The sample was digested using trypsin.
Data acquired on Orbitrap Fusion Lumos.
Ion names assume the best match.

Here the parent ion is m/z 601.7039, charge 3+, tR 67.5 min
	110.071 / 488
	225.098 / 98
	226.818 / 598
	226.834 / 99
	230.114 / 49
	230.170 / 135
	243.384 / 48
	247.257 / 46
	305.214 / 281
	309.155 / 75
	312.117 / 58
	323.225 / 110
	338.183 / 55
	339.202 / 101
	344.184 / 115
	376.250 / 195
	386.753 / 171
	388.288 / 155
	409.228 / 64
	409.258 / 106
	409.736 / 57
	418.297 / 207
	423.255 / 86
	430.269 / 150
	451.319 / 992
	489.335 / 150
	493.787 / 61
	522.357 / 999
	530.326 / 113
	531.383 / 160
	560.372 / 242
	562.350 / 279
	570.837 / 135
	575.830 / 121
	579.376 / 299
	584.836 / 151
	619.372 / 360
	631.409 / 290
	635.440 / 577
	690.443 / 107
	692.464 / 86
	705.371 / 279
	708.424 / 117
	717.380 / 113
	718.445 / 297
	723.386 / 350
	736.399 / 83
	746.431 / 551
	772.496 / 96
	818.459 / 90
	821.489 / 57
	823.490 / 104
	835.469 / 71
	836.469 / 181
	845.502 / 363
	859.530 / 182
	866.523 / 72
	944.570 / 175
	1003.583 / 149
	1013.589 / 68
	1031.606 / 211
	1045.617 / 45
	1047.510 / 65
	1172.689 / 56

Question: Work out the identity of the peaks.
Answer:
* 522.36 = y2
* 451.32 = y1
* 635.44 = y3
* 746.43 = b5
* 110.07 = immonium H
* 845.50 = b6
* 718.45 = a5
* 631.41 = b4
* 305.21 = whole tag
* 560.37 = b3
* 1031.61 = b8
* 376.25 = b1
* 859.53 = y5
* 944.57 = b7
* 386.75 = y4^2
* 584.84 = b9^2
* 489.34 = b2
* 430.27 = y5^2
* 575.83 = b9-H2O^2
* 225.10 = internal-SH
* 772.50 = y4
* 1013.59 = b8-H2O
* 1172.69 = y8
* 338.18 = internal-SHL

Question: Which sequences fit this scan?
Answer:
1. [+304.2071]-ALAAN[+0.9840]VVSHLAK[+304.2071] 0.99

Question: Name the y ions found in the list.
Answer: y1, y2, y3, y4, y5 and y8.

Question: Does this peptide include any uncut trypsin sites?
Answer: Missed sites: 0.

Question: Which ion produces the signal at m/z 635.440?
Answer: That's y3 at m/z 635.440, in other words the last 3 residues (LAK), charge 1+.